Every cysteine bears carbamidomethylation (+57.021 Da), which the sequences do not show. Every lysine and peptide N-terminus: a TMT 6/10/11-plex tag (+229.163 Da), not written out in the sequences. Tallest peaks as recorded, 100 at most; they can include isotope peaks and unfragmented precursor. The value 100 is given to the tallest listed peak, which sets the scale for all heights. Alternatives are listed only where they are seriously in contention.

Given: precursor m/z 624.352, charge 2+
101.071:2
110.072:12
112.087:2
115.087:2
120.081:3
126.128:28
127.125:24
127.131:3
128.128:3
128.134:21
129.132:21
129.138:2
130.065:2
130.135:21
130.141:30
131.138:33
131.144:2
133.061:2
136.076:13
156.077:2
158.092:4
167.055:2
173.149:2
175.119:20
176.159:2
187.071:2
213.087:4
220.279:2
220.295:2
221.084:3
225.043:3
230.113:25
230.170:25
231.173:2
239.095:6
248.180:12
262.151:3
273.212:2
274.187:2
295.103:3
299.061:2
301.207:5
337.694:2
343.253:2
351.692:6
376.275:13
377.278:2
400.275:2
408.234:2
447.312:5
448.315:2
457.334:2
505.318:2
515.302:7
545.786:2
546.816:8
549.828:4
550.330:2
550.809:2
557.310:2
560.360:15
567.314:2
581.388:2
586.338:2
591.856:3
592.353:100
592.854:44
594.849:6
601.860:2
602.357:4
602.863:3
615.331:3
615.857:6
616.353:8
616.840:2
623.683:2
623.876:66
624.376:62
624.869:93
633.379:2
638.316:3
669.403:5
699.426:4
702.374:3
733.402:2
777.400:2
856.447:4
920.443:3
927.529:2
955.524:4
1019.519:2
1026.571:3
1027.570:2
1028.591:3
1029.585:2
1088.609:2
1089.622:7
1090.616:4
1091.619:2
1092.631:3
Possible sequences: {"AVDALM[Oxidation]QVR": "90%"}
Chemical formula: C50[13C]4H95N14[15N]O16S
Calculated mass: 1246.6906 Da
Intensity explained: 46%
Cleavages seen: 7 of 8
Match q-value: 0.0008
Observed mass: 1246.689 Da
Order not fixed by the main ion series: M6-Q7
Fragment ions: 101.07 is immonium Q; 112.09 is immonium R-NH3; 126.13 is tag reporter; 127.13 is tag reporter; 127.13 is tag reporter; 128.13 is tag reporter; 128.13 is tag reporter; 129.13 is tag reporter; 129.14 is tag reporter; 130.14 is tag reporter; 130.14 is tag reporter; 131.14 is tag reporter; 131.14 is tag reporter; 158.09 is y1-NH3; 175.12 is y1; 230.17 is intact tag; 231.17 is intact tag 13C; 273.21 is a1; 274.19 is y2; 301.21 is b1; 400.28 is b2; 515.30 is b3; 586.34 is b4; 592.35 is precursor-CH4SO^2; 592.85 is precursor-CH4SO^2 13C; 669.40 is y6-CH4SO; 699.43 is b5; 733.40 is y6

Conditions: The sample was taken from Oceanidesulfovibrio marinus. Conditions of this sample: run type: fraction series; strain: CS1; material: cells. Proteolysis was carried out with trypsin. Fragment spectra were generated by HCD and measured on Q Exactive Plus.